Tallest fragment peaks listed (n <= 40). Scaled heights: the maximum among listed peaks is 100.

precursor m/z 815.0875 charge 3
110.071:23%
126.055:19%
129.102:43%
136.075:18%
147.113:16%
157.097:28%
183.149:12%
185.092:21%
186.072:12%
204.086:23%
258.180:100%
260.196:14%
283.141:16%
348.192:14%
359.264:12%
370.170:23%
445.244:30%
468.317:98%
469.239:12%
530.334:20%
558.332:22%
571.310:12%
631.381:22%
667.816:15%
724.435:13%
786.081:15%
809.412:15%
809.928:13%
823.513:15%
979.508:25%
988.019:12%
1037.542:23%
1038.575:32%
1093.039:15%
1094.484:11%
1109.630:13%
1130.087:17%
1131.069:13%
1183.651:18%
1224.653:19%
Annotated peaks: 147.113 = y1 | 260.196 = y2 | 359.264 = y3 | 724.435 = y6 | 1109.630 = y10 | 1224.653 = y11 | 809.928 = y15^2 | 988.019 = y18^2 | 1037.542 = y19^2 | 1130.087 = y21^2 | 786.081 = y22^3 | 185.092 = b2 | 370.170 = b4 | 469.239 = b5 | 667.816 = b13^2 | 129.102 = y1-H2O | 979.508 = y18-NH3^2 | 157.097 = a2 | 809.412 = precursor-NH3^3 | 283.141 = int(PGQ) | 110.071 = imm. H
Rank 1: SPGQVQVEHGTVDASQVEHVVLK
Conf.: secure, 99%
Close rivals: -
Modified residues: none
Molecular formula: C105H171N31O36
Precursor error: -3.9 ppm
Bond coverage: 11 of 22
Source protein: Pleckstrin homology domain-containing family J member 1 (LOC103513128, A0A1S3D941)
Protein's organism: Diaphorina citri

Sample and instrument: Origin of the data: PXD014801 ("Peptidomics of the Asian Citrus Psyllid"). Sample source (organism): Diaphorina citri. Take into account that no protease digestion was applied to these peptides. Measurements were performed with Orbitrap Fusion Lumos as the instrument.